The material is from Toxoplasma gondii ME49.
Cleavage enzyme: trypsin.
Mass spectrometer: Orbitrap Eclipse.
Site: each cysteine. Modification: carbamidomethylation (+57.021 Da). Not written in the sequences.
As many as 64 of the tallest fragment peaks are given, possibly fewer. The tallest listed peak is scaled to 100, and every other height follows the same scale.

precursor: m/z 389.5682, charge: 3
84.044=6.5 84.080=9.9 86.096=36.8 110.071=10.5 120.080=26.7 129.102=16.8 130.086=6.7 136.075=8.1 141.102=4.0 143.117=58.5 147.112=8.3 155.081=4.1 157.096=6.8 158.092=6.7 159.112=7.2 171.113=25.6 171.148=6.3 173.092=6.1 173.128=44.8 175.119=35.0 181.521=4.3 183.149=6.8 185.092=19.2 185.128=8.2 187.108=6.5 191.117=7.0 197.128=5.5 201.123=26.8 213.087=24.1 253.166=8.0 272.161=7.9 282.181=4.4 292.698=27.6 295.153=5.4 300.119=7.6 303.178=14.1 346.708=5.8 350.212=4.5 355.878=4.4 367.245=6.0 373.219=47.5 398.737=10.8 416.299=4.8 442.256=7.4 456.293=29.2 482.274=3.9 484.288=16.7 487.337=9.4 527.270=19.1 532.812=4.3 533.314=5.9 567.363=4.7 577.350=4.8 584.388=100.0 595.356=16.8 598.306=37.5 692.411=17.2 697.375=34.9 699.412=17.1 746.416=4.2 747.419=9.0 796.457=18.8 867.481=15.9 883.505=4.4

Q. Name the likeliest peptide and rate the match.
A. AVISPDPALRK, 99%

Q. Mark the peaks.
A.
147.112: y1
416.299: y3
487.337: y4
584.388: y5
292.698: y5++
699.412: y6
350.212: y6++
796.457: y7
398.737: y7++
883.505: y8
442.256: y8++
171.113: b2
129.102: y1-H2O
130.086: y1-NH3
567.363: y5-NH3
143.117: a2
282.181: internal PAL
300.119: internal SPD
84.080: Imm-K-NH3
86.096: Imm-L/I

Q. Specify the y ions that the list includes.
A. y1, y3, y4, y5, y6, y7 and y8.

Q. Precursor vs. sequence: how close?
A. The calculated m/z is 389.5679, so the error is +0.7 ppm.

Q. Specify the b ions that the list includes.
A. b2.

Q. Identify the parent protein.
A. HEAT repeat-containing protein (TGME49_229180, A0A125YUH4), residues 12 to 22.